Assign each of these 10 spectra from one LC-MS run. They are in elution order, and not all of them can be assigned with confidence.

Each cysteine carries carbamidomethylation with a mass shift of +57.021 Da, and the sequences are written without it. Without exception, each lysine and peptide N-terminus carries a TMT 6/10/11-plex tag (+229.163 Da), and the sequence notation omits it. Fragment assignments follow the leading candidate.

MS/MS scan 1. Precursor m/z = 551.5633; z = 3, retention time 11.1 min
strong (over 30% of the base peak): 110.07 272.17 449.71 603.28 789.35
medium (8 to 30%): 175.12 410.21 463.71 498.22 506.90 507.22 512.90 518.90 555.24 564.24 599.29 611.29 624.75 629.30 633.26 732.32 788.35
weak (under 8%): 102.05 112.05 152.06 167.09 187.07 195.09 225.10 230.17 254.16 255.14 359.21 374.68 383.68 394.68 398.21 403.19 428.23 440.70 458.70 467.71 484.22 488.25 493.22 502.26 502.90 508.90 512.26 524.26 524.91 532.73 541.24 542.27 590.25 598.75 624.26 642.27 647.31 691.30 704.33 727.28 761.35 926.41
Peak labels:
102.05,E immonium
110.07,H immonium
167.09,internal GH-CO
175.12,y1
187.07,internal EG
195.09,internal GH
225.10,internal HS
230.17,whole tag
254.16,y2-H2O
255.14,y2-NH3
272.17,y2
359.21,b1
383.68,y7-H3PO4^2
428.23,y4-H3PO4
463.71,b6^2
488.25,b2
498.22,b7-H2O^2
507.22,b7^2
518.90,parent-H3PO4^3
542.27,y5-H3PO4
555.24,b8-H2O^2
564.24,b8^2
598.75,b9-H2O^2
603.28,b3
629.30,y6-H3PO4
642.27,b10-H3PO4^2
704.33,a4
727.28,y6
732.32,b4
761.35,a5
789.35,b5
926.41,b6
Potential peptides: {"EEDEGHSNSS[Phospho]PR": "95%"}
Share of listed intensity explained: 69%; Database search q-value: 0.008; Observed mass: 1651.668 Da; Specificity: one end was not made by the enzyme

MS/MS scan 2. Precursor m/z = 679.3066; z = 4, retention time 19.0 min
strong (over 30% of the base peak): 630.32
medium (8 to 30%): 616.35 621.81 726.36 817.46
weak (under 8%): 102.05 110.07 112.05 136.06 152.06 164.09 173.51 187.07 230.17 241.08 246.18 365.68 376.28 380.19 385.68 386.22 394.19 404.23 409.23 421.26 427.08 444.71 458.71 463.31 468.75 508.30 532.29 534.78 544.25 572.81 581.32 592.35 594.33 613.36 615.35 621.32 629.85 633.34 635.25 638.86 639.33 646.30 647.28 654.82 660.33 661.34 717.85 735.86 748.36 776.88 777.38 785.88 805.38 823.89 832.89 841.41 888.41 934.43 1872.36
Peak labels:
102.05,E immonium
110.07,H immonium
230.17,whole tag
376.28,y1
386.22,b2-H2O
404.23,b2
409.23,y5^2
463.31,y2
468.75,y6-H2O^2
532.29,b3
534.78,y7^2
592.35,y3
633.34,a4
654.82,y9-NH3^2
661.34,b4
726.36,y11-H3PO4^2
748.36,b5
776.88,y12-H3PO4^2
777.38,y12-H3PO4^2 13C
805.38,b6
817.46,y5
841.41,y13-H3PO4^2
934.43,b7
Potential peptides: {"SSQESGEETGS[Phospho]QENHPQESK selected as M+1": "95%"}
Share of listed intensity explained: 30%; Observed mass: 2713.197 Da (M+1 peak)

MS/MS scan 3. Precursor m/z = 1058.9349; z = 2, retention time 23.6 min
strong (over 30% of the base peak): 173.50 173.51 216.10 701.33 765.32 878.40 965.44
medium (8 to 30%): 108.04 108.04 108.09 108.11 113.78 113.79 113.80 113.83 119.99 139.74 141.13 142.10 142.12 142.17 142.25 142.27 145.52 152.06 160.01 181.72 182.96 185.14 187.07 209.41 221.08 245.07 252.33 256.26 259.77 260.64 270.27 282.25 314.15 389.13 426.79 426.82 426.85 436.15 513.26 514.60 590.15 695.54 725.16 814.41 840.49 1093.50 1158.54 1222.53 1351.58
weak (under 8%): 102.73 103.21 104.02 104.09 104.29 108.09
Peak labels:
221.08,y2
389.13,y4-H2O
701.33,b5-CH4SO
765.32,b5
814.41,b6-CH4SO
878.40,b6
965.44,b7
1093.50,b8
1158.54,b9-CH4SO
1222.53,b9
1351.58,b10
Potential peptides: {"GTM[Oxidation]DDISQEEGSSQGEDS": "80%"}
Observed mass: 2115.855 Da

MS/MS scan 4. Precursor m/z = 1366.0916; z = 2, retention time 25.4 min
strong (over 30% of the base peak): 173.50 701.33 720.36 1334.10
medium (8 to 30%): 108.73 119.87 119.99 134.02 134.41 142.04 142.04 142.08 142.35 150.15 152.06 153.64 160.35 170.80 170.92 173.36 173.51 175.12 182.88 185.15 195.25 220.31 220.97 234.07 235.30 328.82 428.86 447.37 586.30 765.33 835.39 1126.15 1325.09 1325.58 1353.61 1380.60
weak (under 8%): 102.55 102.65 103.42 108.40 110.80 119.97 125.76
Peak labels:
175.12,y1
586.30,b4-CH4SO
701.33,b5-CH4SO
720.36,y7
765.33,b5
835.39,y8
1334.10,parent-CH4SO^2
1380.60,y14
Potential peptides: {"GTM[Oxidation]DDISQEEGSSQGEDSVSGSQR": "60%"}
Observed mass: 2730.169 Da

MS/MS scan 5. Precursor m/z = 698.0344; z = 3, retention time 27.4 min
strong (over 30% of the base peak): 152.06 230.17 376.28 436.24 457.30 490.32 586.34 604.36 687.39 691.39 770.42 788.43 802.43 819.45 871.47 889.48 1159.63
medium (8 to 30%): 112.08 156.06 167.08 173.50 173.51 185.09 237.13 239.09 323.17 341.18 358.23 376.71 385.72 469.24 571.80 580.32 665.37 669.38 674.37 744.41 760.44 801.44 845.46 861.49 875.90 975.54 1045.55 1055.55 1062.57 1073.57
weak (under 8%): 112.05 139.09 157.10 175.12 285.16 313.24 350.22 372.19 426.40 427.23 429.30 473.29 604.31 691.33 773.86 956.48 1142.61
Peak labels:
175.12,y1
230.17,whole tag
358.23,b1
586.34,b3
770.42,b5
Potential peptides: {"QDLPSSLPEPETQAPPR selected as M+1": "30%"}
Observed mass: 2091.081 Da (M+1 peak)

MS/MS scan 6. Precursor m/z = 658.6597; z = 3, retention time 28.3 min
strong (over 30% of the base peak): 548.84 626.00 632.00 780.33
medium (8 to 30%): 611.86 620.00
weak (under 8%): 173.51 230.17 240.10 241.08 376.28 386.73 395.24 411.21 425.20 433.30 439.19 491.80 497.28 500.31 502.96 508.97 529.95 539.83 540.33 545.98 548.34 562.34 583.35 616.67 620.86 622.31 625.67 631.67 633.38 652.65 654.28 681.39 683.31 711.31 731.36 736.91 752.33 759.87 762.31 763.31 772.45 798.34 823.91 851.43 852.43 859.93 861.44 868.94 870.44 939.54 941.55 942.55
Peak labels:
230.17,whole tag
376.28,y1
433.30,y2
562.34,y3
622.31,y9^2
633.38,y4
652.65,parent-H2O^3
731.36,b6
Potential peptides: {"DAGGSNSYRM[Oxidation]GAEGK": "40%"}
Observed mass: 1972.957 Da

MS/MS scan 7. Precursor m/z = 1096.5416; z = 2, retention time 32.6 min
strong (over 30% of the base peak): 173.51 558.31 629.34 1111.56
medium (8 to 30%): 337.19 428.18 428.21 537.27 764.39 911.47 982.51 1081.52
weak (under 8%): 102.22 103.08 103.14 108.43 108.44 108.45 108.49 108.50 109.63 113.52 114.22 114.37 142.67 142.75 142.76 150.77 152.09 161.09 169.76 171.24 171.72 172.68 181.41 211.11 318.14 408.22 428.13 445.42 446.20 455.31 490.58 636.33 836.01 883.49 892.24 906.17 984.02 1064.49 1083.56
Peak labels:
318.14,y4
337.19,internal PPAA
408.22,internal PPAAA
428.21,internal AEVQ
446.20,y5
537.27,internal PPAAAE
558.31,b3
629.34,b4
911.47,b7
982.51,b8
1064.49,y12-NH3
1081.52,y12
1083.56,a9
1111.56,b9
Potential peptides: {"AQEAPGQAEPPAAAEVQGAGN": "90%"}
Share of listed intensity explained: 66%; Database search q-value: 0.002; Observed mass: 2191.069 Da; Specificity: one end was not made by the enzyme

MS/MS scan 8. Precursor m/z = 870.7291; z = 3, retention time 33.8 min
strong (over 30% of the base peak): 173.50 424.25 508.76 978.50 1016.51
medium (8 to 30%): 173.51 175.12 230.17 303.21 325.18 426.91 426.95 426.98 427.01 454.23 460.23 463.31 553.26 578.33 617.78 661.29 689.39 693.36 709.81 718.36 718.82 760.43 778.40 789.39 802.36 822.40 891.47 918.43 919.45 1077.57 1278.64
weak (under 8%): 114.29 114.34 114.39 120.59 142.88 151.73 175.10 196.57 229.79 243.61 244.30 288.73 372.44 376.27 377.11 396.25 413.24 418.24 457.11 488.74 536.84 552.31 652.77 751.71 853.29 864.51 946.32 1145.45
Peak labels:
175.12,y1
230.17,whole tag
789.39,y8
Potential peptides: {"YGGGGCYEEYRGRSLDANSGGR": "30%"}
Observed mass: 2609.165 Da

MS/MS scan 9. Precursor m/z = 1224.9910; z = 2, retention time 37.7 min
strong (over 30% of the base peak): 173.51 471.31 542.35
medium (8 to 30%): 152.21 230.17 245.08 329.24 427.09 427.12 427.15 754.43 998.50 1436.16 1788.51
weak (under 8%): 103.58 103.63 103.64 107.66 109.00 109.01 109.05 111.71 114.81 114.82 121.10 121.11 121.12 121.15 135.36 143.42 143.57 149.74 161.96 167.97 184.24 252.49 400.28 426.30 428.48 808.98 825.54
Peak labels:
230.17,whole tag
245.08,y2-NH3
329.24,b1
400.28,b2
471.31,b3
542.35,b4
754.43,b6
998.50,b8
Potential peptides: {"VAAAPDEDLDGDDEDDAEDEN": "80%"}
Observed mass: 2447.967 Da

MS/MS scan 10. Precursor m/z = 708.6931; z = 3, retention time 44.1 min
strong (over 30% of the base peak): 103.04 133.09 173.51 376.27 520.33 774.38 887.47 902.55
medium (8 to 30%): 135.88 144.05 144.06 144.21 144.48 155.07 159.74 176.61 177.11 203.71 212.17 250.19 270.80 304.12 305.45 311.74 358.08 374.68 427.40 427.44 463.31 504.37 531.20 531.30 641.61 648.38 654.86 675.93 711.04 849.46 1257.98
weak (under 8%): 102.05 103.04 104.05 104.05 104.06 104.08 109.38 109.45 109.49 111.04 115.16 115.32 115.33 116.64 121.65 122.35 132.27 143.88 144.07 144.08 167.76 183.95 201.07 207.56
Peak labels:
102.05,E immonium
104.05,M immonium
376.27,y1
463.31,y2
520.33,y3
531.30,b3
648.38,y4
774.38,b5
849.46,y6
887.47,b6
Potential peptides: {"VSDNELQEMSNQGSK": "99%"}
Share of listed intensity explained: 30%; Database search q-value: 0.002; Observed mass: 2123.057 Da; Specificity: one end was not made by the enzyme

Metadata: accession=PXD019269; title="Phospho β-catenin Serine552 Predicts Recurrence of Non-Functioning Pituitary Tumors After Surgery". The sample derives from Homo sapiens. Digestion was done with trypsin. The measurements used LTQ Orbitrap as the mass spectrometer and HCD for fragmentation.